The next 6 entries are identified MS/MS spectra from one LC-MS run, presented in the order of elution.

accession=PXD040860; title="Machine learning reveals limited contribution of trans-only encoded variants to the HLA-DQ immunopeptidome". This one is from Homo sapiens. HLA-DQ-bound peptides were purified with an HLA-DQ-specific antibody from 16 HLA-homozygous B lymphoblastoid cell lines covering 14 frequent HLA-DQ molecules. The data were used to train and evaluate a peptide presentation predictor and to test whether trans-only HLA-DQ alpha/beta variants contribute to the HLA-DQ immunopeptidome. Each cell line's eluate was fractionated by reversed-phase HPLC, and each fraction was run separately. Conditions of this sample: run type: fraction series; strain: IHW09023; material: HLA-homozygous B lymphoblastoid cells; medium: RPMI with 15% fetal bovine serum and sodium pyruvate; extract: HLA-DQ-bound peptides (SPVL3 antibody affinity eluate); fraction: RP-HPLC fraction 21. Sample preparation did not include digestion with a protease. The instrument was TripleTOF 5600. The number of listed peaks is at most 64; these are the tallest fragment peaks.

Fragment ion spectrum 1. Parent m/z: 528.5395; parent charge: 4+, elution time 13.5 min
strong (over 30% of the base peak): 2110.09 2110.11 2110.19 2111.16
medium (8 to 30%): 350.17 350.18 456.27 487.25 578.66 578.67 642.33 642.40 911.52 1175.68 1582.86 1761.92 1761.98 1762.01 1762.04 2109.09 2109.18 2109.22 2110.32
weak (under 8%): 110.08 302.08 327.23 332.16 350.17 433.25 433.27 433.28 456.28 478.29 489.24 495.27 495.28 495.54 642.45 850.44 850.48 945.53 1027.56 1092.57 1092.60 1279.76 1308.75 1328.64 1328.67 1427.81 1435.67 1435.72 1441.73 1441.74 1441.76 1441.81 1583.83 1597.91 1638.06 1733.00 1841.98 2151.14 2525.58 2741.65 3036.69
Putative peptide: GNRKTILEDEKRLAHPFS (confidence 90%)
Interpreted peaks: 350.17 is y3 | 456.27 is b4 | 1027.56 is b9 | 1328.67 is y11 | 1441.74 is y12 | 1761.98 is b15

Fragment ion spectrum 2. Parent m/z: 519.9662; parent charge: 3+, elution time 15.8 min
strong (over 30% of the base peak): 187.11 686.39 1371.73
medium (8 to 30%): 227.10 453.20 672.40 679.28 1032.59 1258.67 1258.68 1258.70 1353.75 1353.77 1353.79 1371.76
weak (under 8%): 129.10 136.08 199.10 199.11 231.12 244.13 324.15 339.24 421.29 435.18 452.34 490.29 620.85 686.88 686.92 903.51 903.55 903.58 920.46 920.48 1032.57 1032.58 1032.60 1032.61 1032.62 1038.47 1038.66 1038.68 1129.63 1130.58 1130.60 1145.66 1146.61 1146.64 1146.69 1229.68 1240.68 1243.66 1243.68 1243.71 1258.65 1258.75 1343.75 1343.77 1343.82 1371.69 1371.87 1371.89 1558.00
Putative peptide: KPLLKHWEPEIPA (confidence 90%)
Interpreted peaks: 187.11 is y2 | 227.10 is int. EP | 324.15 is int. HW | 339.24 is b3 | 620.85 is b10-H2O++ | 686.39 is b11++ | 903.55 is b7 | 1032.60 is b8 | 1240.68 is b10-H2O | 1258.70 is b10 | 1353.77 is b11-H2O | 1371.76 is b11

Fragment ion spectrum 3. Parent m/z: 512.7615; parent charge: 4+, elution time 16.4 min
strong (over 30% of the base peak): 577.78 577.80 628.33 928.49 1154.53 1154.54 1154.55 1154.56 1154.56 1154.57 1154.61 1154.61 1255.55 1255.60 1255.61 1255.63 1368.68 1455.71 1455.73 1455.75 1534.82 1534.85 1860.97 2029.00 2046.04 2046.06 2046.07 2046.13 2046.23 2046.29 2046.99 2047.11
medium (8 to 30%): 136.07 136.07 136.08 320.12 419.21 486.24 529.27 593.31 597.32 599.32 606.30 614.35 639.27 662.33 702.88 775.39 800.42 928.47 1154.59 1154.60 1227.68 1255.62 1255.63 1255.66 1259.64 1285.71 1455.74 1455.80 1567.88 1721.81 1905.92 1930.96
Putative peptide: AASSYLSLTPEQWKSHRS (confidence 99%)
Interpreted peaks: 136.07 is Y immonium | 419.21 is y10+++ | 486.24 is y4 | 529.27 is y8++ | 577.78 is y9++ | 597.32 is y5-NH3 | 628.33 is y10++ | 775.39 is b8-H2O | 800.42 is y6 | 928.47 is y7 | 1154.57 is y9 | 1255.62 is y10 | 1368.68 is y11 | 1455.73 is y12 | 1905.92 is y16

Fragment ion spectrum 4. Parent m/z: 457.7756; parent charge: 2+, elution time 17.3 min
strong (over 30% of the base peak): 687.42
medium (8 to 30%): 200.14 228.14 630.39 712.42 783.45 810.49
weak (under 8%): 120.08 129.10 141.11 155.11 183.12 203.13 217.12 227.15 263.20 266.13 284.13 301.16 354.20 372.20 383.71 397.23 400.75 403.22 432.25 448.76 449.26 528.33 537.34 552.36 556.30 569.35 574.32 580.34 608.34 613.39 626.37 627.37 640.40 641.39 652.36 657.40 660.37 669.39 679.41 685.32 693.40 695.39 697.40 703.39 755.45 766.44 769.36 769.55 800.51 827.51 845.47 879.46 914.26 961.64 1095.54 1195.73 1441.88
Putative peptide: NLGSRIAAL (confidence 90%)
Interpreted peaks: 200.14 is a2 | 203.13 is y2 | 228.14 is b2 | 301.16 is int. GSR | 383.71 is b8-NH3++ | 400.75 is y8++ | 448.76 is prec-H2O++ | 449.26 is prec-NH3++ | 630.39 is y6 | 669.39 is y7-H2O | 687.42 is y7 | 695.39 is b7-NH3 | 712.42 is b7 | 783.45 is b8 | 800.51 is y8

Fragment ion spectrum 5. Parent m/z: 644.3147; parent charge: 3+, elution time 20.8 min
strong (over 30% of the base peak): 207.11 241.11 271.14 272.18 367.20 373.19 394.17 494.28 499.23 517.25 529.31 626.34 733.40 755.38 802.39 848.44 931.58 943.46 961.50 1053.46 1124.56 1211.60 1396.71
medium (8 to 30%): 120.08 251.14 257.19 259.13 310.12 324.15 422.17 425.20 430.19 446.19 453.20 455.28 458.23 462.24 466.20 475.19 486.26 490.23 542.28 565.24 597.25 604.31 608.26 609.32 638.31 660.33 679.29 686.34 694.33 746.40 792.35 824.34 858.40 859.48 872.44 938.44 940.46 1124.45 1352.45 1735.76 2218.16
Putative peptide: GSNYINASYIDGFKEPR (confidence 99%)
Interpreted peaks: 120.08 is F immonium | 272.18 is y2 | 367.20 is y6++ | 394.17 is a4 | 422.17 is b4 | 462.24 is int. YINA | 517.25 is b5-H2O | 529.31 is y4 | 638.31 is prec-H2O+++ | 733.40 is y6 | 755.38 is y13++ | 848.44 is y7 | 961.50 is y8 | 1124.56 is y9 | 1211.60 is y10

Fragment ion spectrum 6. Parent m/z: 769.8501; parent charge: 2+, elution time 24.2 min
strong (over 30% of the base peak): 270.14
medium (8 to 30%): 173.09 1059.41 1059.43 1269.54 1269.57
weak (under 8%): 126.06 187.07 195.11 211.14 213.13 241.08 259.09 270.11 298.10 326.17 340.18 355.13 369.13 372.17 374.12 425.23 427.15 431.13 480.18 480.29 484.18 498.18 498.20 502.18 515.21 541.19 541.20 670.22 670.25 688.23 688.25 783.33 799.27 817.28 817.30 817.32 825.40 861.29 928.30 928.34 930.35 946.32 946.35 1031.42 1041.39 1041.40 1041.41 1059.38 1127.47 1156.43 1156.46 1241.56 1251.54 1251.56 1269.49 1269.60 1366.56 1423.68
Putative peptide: EEGEAGDEELPLPPG (confidence 99%)
Interpreted peaks: 173.09 is y2 | 187.07 is int. EG | 195.11 is int. PP | 211.14 is int. LP | 241.08 is b2-H2O | 259.09 is b2 | 270.14 is y3 | 298.10 is b3-H2O | 340.18 is int. ELP | 372.17 is int. EEL | 374.12 is int. DEE | 427.15 is b4-H2O | 480.29 is y5 | 498.18 is b5-H2O | 670.22 is b7-H2O | 688.25 is b7 | 799.27 is b8-H2O | 817.28 is b8 | 928.30 is b9-H2O | 946.32 is b9 | 1031.42 is a10 | 1041.40 is b10-H2O | 1059.41 is b10 | 1156.46 is b11 | 1241.56 is a12 | 1251.54 is b12-H2O | 1269.54 is b12